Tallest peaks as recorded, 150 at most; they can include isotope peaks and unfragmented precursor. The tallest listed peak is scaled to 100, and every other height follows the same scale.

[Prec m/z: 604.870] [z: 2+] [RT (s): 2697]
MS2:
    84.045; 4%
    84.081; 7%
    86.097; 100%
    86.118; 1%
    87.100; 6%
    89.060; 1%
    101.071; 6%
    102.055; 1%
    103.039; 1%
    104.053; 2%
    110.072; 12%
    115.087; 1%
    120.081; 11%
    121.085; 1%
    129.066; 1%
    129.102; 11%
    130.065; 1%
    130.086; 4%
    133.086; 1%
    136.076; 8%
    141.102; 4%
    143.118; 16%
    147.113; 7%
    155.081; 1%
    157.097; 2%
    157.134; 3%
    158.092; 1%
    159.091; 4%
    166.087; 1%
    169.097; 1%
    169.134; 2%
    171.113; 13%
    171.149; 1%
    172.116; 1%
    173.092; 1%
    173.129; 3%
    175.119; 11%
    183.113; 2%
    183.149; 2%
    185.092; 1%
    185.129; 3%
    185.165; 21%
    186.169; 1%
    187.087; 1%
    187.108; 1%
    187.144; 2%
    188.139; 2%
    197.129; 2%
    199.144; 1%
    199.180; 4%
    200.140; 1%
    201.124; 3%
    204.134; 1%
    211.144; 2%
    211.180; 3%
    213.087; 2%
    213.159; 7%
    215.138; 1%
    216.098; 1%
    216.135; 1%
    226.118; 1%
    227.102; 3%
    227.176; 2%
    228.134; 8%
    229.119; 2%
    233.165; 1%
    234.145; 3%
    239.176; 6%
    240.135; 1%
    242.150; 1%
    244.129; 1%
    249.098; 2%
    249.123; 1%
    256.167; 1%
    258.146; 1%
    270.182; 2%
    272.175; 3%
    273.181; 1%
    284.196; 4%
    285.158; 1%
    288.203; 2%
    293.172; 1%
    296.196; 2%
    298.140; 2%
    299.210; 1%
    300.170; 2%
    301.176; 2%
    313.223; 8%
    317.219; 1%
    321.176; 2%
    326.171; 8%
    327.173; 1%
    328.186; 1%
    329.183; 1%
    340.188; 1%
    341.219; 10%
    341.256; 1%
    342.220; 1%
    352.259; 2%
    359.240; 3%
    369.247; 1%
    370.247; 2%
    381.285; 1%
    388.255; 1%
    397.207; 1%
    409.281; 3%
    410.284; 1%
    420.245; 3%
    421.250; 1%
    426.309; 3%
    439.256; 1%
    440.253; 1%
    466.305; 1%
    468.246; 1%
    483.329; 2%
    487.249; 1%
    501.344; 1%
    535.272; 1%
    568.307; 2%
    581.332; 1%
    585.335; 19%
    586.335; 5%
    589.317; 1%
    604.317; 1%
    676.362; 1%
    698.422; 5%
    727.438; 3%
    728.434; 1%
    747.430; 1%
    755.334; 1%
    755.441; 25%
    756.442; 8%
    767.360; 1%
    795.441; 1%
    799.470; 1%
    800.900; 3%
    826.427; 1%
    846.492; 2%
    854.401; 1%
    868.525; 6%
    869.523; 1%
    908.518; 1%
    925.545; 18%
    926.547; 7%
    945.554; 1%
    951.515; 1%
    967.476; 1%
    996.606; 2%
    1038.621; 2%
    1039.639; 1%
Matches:
1) GIIGLGLPEAIR, 99%
Elemental formula: C55H97N15O15; Intensity explained: 57%; Bond coverage: 9 of 11; Measured neutral mass: 1207.725 Da; Order taken from the database: G1-I2, P8-E9
Assigned peaks:
175.119  y1
288.203  y2
359.240  y3
585.335  y5
698.422  y6
755.441  y7
868.525  y8
925.545  y9
1038.621  y10
171.113  b2
284.196  b3
341.219  b4
158.092  y1-NH3
568.307  y5-NH3
908.518  y9-NH3
143.118  a2
313.223  a4
157.134  int. AI-CO
183.149  int. LP-CO
185.129  int. AI
199.180  int. II-CO
211.144  int. LP
227.102  int. PE
227.176  int. II
228.134  int. GLG
298.140  int. PEA
340.188  int. LPE
397.207  int. GLPE
84.045  immonium E-H2O
86.097  immonium L/I
102.055  immonium E
87.100  immonium L/I isotope
172.116  b2 isotope
342.220  b4 isotope
586.335  y5 isotope
756.442  y7 isotope
869.523  y8 isotope
926.547  y9 isotope

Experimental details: The protein sample was treated with trypsin for digestion. The instrument was Q Exactive.